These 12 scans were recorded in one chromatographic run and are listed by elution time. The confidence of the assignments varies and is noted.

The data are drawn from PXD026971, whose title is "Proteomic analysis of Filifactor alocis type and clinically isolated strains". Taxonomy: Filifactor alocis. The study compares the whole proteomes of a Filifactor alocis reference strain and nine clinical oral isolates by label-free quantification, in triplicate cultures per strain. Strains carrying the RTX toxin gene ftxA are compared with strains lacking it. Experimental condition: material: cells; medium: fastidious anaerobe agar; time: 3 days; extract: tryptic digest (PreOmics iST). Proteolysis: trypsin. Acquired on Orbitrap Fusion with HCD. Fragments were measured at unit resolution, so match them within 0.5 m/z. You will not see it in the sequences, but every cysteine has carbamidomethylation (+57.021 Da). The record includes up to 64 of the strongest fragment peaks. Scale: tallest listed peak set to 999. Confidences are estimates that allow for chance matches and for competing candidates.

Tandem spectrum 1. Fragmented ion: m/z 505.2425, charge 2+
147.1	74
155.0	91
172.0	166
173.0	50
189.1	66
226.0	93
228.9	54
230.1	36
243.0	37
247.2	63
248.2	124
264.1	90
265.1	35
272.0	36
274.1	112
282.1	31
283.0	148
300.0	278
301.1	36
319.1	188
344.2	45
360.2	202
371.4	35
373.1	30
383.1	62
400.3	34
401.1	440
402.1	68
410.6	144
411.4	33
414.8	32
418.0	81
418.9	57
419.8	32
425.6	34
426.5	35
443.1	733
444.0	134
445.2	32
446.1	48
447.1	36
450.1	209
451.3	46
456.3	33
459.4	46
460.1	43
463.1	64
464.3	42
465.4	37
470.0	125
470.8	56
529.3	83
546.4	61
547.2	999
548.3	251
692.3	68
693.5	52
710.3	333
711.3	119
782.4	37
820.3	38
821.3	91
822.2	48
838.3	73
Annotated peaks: 147.1: y1 +K, 248.2: y2 +T, 319.1: y3 +A, 450.1: y4 +M, 226.0: y4²⁺, 547.2: y5 +P, 274.1: y5²⁺, 710.3: y6 +Y, 838.3: y7 +Q, 172.0: b2 +GN, 300.0: b3 +Q, 463.1: b4 +Y, 529.3: y5-H2O, 692.3: y6-H2O, 820.3: y7-H2O, 821.3: y7-NH3, 410.6: y7-H2O²⁺, 155.0: b2-NH3, 282.1: b3-H2O, 283.0: b3-NH3, 446.1: b4-NH3, 272.0: a3, 451.3: y4 iso1, 548.3: y5 iso1, 711.3: y6 iso1, 822.2: y7-NH3 iso1
Candidates, best first:
- GNQYPMATK: confident, 99%
Specificity: one end was not made by the enzyme | Order not shown by the fragments: G1-N2

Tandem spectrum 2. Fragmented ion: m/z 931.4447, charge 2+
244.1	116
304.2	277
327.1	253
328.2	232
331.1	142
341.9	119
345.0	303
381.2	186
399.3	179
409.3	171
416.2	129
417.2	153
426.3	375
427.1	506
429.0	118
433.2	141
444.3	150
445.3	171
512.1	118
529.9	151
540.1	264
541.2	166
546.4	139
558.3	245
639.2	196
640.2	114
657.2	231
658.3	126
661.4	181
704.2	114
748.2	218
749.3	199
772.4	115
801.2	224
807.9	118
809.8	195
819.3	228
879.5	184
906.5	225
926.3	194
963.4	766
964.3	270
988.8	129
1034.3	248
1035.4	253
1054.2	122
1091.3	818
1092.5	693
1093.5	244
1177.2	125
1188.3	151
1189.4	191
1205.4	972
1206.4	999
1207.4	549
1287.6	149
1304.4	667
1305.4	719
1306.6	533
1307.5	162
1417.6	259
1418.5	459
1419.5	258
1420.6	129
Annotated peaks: no assignments
Candidates, best first: unidentified

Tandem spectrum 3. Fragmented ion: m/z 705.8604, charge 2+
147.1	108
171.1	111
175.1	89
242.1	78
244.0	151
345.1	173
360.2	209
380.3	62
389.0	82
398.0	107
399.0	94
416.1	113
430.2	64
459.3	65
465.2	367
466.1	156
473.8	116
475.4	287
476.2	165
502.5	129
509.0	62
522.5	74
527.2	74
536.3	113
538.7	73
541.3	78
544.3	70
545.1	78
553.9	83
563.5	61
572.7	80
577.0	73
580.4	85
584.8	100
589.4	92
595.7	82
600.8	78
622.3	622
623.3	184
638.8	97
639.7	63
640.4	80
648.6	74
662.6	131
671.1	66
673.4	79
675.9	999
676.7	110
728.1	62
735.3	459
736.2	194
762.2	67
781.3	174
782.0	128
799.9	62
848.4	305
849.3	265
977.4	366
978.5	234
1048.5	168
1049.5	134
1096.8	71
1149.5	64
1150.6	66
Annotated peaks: 147.1: y1 +K, 360.2: y3 +NV, 475.4: y4 +N[Deamidated], 622.3: y5 +F, 735.3: y6 +I, 848.4: y7 +L, 977.4: y8 +E, 1048.5: y9 +A, 1149.5: y10 +T, 175.1: b2 +SS, 244.0: b3-H2O, 345.1: b4-H2O, 416.1: b5-H2O, 545.1: b6-H2O, 623.3: y5 iso1, 736.2: y6 iso1, 978.5: y8 iso1, 1049.5: y9 iso1
Candidates, best first:
- SSSTAELIFN[Deamidated]NVK: probable, 95%
Order not shown by the fragments: N11-V12

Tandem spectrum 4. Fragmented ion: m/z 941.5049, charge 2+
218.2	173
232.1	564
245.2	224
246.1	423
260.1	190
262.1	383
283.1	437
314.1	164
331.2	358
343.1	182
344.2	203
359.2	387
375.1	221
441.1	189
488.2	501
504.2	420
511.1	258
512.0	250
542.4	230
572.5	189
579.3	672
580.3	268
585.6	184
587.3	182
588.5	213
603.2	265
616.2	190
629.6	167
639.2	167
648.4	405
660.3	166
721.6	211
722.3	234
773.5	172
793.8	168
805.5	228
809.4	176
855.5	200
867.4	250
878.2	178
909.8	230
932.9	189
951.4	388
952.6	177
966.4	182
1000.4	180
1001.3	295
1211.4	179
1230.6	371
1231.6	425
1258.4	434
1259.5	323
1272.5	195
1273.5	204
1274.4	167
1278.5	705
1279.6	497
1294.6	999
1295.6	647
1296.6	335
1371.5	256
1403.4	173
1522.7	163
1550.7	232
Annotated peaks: 246.1: y2 +VK, 579.3: y5 +PHV, 951.4: y9, 1278.5: y12 +PMV, 262.1: b2 +NM[Oxidation], 375.1: b3 +I, 504.2: b4 +E, 603.2: b5 +V, 580.3: y5 iso1, 952.6: y9 iso1, 1279.6: y12 iso1
Candidates, best first:
- NM[Oxidation]IEVPMVGTTIPHVVK isolated at M+1: likely, 75%

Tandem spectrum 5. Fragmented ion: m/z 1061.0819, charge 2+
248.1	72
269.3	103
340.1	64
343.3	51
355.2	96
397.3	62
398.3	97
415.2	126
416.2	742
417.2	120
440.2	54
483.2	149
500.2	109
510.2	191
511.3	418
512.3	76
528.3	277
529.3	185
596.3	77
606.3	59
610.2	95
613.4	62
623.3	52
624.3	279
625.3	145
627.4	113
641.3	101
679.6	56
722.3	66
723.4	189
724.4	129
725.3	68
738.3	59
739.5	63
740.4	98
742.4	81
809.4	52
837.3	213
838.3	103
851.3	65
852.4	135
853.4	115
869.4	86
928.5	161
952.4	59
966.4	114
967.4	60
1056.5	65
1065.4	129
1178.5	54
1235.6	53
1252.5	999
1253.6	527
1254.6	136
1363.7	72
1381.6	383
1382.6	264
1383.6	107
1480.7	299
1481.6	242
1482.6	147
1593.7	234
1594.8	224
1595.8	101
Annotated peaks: 248.1: y2 +TK, 416.2: y4 +PA, 742.4: y8, 928.5: y10 +GE, 1056.5: y11 +Q, 1252.5: y13 +PV, 1381.6: y14 +E, 1480.7: y15 +V, 1593.7: y16 +I, 415.2: b5, 528.3: b6 +I, 641.3: b7 +I, 740.4: b8 +V, 869.4: b9 +E, 966.4: b10 +P, 1065.4: b11 +V, 1235.6: y13-NH3, 1363.7: y14-H2O, 269.3: b3-H2O, 340.1: b4-H2O, 397.3: b5-H2O, 510.2: b6-H2O, 623.3: b7-H2O, 624.3: b7-NH3, 722.3: b8-H2O, 723.4: b8-NH3, 851.3: b9-H2O, 852.4: b9-NH3, 500.2: a6, 613.4: a7, 398.3: y4-H2O or b5-NH3, 511.3: b6-NH3 or y5-H2O, 417.2: y4 iso1, 625.3: b7-NH3 iso1, 967.4: b10 iso1, 1253.6: y13 iso1, 1382.6: y14 iso1, 1481.6: y15 iso1, 1594.8: y16 iso1
Candidates, best first:
- ANTAGIIVEPVQGEGGVIPATK: confident, 99%
Specificity: one end was not made by the enzyme | Order not shown by the fragments: A1-G5, G13-E14, G15-I18, P19-A20, T21-K22

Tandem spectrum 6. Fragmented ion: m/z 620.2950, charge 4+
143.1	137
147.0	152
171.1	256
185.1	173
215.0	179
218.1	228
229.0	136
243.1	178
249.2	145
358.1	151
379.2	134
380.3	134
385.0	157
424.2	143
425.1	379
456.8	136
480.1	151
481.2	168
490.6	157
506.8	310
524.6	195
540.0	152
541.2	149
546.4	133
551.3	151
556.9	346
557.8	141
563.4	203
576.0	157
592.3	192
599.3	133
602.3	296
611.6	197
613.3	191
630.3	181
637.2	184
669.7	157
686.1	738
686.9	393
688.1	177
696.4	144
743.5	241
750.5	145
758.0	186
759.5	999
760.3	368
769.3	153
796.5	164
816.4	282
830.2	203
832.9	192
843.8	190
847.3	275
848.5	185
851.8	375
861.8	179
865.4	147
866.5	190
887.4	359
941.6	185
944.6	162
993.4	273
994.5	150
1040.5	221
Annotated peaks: 147.0: y1 +K, 218.1: y2 +A, 769.3: y6, 506.8: y9²⁺ +AGN[Deamidated], 686.1: y12²⁺ +EET, 816.4: y14²⁺ +IF, 851.8: y15²⁺ +A, 887.4: y16²⁺ +A, 592.3: b5, 847.3: b8 +IAA, 866.5: y7-H2O, 830.2: b8-NH3, 848.5: b8 iso1
Candidates, best first:
- EGYNQIAAIFEETAGN[Deamidated]EREHAK: probable, 95%
Order not shown by the fragments: E1-Q5, I9-F10, E11-T13, A14-N16, E17-H20

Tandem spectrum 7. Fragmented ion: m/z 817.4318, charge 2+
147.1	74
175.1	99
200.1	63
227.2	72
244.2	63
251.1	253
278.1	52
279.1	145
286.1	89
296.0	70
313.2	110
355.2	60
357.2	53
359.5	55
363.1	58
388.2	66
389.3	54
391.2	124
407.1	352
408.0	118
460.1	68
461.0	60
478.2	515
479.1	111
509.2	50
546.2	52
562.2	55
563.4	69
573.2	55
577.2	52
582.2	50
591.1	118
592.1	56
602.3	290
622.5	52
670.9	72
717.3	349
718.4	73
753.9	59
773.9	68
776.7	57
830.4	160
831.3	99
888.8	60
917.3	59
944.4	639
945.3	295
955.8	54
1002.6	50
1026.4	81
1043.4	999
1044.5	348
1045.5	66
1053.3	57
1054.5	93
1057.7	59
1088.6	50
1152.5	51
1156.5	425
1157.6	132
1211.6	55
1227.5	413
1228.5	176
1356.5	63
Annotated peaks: 175.1: y1 +R, 388.2: y3 +NV, 602.3: y5 +TL, 717.3: y6 +D, 830.4: y7 +I, 944.4: y8 +N, 1043.4: y9 +V, 1156.5: y10 +I, 1227.5: y11 +A, 279.1: b2 +DY, 407.1: b3 +Q, 478.2: b4 +A, 591.1: b5 +I, 917.3: b8 +VNI, 1026.4: y9-NH3, 460.1: b4-H2O, 573.2: b5-H2O, 251.1: a2, 563.4: a5, 408.0: b3 iso1, 479.1: b4 iso1, 592.1: b5 iso1, 718.4: y6 iso1, 831.3: y7 iso1, 945.3: y8 iso1, 1044.5: y9 iso1, 1157.6: y10 iso1
Candidates, best first:
- DYQAIVNIDTLNVR: confident, 99%
Specificity: one end was not made by the enzyme | Order not shown by the fragments: D1-Y2, T10-L11, N12-V13

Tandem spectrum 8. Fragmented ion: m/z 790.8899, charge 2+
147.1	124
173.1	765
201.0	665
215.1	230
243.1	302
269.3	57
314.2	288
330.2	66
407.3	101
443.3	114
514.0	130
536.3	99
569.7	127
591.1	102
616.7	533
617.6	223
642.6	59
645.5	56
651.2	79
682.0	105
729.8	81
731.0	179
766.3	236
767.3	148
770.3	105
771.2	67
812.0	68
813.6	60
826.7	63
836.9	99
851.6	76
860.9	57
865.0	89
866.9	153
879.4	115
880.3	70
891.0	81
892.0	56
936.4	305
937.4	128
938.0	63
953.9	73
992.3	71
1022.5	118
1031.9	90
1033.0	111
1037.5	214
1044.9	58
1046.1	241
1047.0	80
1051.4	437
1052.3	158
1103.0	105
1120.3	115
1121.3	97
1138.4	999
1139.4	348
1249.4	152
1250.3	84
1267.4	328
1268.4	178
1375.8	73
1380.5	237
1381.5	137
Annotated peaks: 147.1: y1 +K, 407.3: y3 +FL, 536.3: y4 +E, 651.2: y5 +D, 766.3: y6 +D, 879.4: y7 +I, 936.4: y8 +G, 1051.4: y9 +N[Deamidated], 1138.4: y10 +S, 569.7: y10²⁺, 1267.4: y11 +E, 1380.5: y12 +L, 201.0: b2 +SI, 314.2: b3 +L, 443.3: b4 +E, 243.1: y2-NH3, 173.1: a2, 767.3: y6 iso1, 880.3: y7 iso1, 937.4: y8 iso1, 1052.3: y9 iso1, 1139.4: y10 iso1, 1268.4: y11 iso1, 1381.5: y12 iso1
Candidates, best first:
- SILESN[Deamidated]GIDDEFLK: probable, 95%
Order not shown by the fragments: S1-I2, F12-L13

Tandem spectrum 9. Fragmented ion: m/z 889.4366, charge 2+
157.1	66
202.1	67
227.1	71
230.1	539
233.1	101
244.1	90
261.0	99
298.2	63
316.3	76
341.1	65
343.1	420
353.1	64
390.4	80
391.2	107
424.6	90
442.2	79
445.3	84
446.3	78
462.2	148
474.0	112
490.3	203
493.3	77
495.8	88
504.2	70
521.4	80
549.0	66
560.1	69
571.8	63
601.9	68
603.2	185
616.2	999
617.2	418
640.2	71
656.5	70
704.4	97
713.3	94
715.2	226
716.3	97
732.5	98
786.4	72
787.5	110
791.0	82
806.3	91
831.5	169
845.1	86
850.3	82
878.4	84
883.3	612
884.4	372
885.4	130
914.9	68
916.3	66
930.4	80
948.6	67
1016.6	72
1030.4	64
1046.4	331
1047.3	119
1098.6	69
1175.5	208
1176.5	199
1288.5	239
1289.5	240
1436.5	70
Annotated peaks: 391.2: y3 +DEK, 616.2: y5 +PQ, 786.4: y7 +AV, 883.3: y8 +P, 442.2: y8²⁺, 1046.4: y9 +Y, 1175.5: y10 +E, 1288.5: y11 +L, 230.1: b2 +N[Deamidated]N, 343.1: b3 +L, 490.3: b4 +F, 603.2: b5 +L, 202.1: a2, 462.2: a4, 704.4: a6, 715.2: y6 or b6-NH3, 617.2: y5 iso1, 884.4: y8 iso1, 1047.3: y9 iso1, 1289.5: y11 iso1
Candidates, best first:
- N[Deamidated]NLFLEYPAVPQDEK: possible, 50%
- NN[Deamidated]LFLEYPAVPQDEK: possible, 50%
The doubt is over which residue is modified.

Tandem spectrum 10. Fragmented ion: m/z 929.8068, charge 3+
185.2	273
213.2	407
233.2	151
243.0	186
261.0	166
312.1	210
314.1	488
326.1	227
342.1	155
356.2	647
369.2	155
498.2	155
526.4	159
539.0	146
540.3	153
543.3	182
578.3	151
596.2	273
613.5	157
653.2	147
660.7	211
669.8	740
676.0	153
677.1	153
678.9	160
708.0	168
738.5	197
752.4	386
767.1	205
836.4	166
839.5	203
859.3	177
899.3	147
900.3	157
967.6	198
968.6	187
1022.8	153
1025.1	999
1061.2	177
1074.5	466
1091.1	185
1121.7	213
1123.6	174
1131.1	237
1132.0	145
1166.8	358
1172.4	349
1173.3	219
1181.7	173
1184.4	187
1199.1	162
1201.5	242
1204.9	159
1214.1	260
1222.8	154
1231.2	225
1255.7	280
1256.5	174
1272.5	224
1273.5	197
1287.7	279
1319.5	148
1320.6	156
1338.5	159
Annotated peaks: 312.1: y2 +HR, 369.2: y3 +G, 596.2: y6 +GAV, 967.6: y9 +EEI, 1201.5: y11 +SM[Oxidation], 1272.5: y12 +A, 1025.1: y19²⁺, 1074.5: y20²⁺ +V, 1131.1: y21²⁺ +L, 1166.8: y22²⁺ +A, 1231.2: y23²⁺ +E, 1287.7: y24²⁺ +L, 213.2: b2 +LV, 326.1: b3 +L, 526.4: b5 +EA, 738.5: b7 +LV, 578.3: y6-H2O, 1184.4: y11-NH3, 185.2: y3²⁺ or a2, 1273.5: y12 iso1
Candidates, best first:
- LVLEALVNEEYGAIASM[Oxidation]EEIGAVGHR isolated at M+1: confident, 99%
Order not shown by the fragments: L1-V2, N8-I14, S16-M17, E18-I20, G21-V23, H25-R26

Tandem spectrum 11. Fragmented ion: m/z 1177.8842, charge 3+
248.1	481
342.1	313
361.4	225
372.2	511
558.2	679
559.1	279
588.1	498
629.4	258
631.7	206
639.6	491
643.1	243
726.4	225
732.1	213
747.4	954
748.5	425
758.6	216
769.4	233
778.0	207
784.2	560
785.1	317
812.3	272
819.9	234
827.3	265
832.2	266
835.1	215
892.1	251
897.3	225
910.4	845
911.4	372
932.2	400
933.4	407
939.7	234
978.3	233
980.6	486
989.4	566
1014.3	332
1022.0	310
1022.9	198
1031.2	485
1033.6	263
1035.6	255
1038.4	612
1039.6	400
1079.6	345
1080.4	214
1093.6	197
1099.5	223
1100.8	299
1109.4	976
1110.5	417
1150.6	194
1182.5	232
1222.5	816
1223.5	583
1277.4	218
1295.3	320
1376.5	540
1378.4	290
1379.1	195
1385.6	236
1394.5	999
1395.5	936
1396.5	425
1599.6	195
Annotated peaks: 248.1: y2 +TK, 361.4: y3 +I, 747.4: y7, 910.4: y8 +Y, 1038.4: y9 +Q, 1109.4: y10 +A, 1222.5: y11 +L, 932.2: b7, 1031.2: b8 +V, 1295.3: b10 +YT, 1394.5: b11 +V, 1277.4: b10-H2O, 1376.5: b11-H2O, 748.5: y7 iso1, 911.4: y8 iso1, 1039.6: y9 iso1, 1110.5: y10 iso1, 1223.5: y11 iso1, 1395.5: b11 iso1
Candidates, best first:
- HPENCYMVYTVPEDMDLTILAQYPSMAITK isolated at M+1: probable, 90%
Order not shown by the fragments: H1-M7, Y9-T10, P12-I19, P24-A27, T29-K30

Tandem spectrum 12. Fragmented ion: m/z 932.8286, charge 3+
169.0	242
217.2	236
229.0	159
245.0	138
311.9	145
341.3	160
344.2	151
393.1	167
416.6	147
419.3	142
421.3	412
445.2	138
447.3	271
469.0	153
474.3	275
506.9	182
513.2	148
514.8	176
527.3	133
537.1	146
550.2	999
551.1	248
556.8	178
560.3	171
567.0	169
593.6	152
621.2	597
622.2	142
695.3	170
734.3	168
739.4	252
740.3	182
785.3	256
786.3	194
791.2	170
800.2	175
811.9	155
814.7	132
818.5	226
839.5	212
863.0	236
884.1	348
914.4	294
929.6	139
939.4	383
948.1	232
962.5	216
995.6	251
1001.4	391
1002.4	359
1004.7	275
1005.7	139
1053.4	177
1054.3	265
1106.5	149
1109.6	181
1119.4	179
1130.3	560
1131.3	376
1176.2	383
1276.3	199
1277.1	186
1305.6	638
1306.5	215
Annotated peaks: 474.3: y4, 785.3: y7 +PLT, 393.1: y7²⁺, 1053.4: y9 +HM, 527.3: y9²⁺, 884.1: y16²⁺, 948.1: y17²⁺ +K, 1004.7: y18²⁺ +L, 1176.2: y21²⁺ +DEV, 1276.3: y23²⁺ +SL, 245.0: b2 +LM, 445.2: b4 +SL, 560.3: b5 +D, 1130.3: b10, 863.0: b16-H2O²⁺, 217.2: a2, 1054.3: y19²⁺ or b19²⁺, 1131.3: b10 iso1
Candidates, best first:
- LMSLDEVLKTADILSIHMPLTPETK isolated at M+1: probable, 90%
Order not shown by the fragments: L1-M2, S3-L4, E6-V7, A11-I16, H17-M18, P19-T21, P22-K25